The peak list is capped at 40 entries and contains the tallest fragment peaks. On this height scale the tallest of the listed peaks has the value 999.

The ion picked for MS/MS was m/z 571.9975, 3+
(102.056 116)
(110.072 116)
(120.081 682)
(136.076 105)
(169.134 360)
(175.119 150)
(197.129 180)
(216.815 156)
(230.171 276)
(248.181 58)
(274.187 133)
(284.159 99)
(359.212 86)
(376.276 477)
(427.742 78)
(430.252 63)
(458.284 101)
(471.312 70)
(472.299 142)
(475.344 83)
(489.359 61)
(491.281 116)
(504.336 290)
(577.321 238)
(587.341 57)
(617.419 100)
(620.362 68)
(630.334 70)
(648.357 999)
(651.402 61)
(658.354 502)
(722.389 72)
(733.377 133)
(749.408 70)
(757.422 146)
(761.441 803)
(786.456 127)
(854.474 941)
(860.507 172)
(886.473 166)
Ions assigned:
y1 +R: 175.119
y2 +V: 274.187
y6: 658.354
y7 +V: 757.422
y8 +P: 854.474
y8^2: 427.742
b1 +(tmt)-E: 359.212
b2 +A: 430.252
b3 +F: 577.321
b4 +A: 648.357
b5 +I: 761.441
b6 +V: 860.507
a4: 620.362
int VP-CO: 169.134
int VP: 197.129
int PVS: 284.159
imm. E: 102.056
imm. F: 120.081
whole tag: 230.171
Likeliest peptide: (tmt)-EAFAIVPVSPAEVR, 99%
Mods: a TMT 6/10/11-plex tag on the N-terminus; Monoisotopic mass: 1712.9664 Da; Matched intensity: 70%; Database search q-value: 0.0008; Observed mass: 1712.971 Da

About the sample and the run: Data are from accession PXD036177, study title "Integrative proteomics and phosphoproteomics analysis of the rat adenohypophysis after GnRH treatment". Biological source: Rattus norvegicus. Sample conditions: material: adenohypophysis; multiplexed conditions: negative control and GnRH (gonadorelin) treated. Cleaved with trypsin. Data were collected with HCD fragmentation on Q Exactive HF.